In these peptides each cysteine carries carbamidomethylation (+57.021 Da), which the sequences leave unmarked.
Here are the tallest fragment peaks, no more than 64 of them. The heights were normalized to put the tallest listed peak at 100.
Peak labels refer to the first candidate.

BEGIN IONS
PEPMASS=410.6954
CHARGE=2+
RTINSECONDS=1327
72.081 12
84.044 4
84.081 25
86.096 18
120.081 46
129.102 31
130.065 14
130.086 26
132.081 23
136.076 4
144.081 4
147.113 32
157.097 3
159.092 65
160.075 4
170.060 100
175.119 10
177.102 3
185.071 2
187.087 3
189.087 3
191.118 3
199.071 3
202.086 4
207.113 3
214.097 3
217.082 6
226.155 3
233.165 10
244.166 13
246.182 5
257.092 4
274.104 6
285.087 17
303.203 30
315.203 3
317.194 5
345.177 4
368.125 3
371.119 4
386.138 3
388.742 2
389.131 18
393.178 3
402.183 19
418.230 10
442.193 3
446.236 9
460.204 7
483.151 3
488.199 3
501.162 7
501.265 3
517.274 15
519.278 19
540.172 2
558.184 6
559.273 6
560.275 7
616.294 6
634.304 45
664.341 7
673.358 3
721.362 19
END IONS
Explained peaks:
W immonium	159.092
y6	634.304
y1	147.113
y1-H2O	129.102
y3	303.203
y1-NH3	130.086
K-NH3 immonium	84.081
y5	519.278
p-NH3 2+	402.183
DTDG internal	389.131
V immonium	72.081
y4	418.230
TDG internal	274.104
y6-H2O	616.294
y2	246.182
y5-H2O	501.265
Likeliest peptide: WDTDGVK (99%)
Modified residues: none
Calculated monoisotopic mass: 819.3763 Da
Bonds covered: 6 of 6
Precursor neutral mass: 819.376 Da
Order not shown by the fragments: none

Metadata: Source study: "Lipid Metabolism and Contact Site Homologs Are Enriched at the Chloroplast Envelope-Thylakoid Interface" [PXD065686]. The sample under study is from Lathyrus oleraceus. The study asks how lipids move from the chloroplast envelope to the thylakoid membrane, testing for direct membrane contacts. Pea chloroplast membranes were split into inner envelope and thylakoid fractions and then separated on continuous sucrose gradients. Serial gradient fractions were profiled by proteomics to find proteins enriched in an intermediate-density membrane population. Peptides were produced with trypsin as the protease. Run on Orbitrap Eclipse.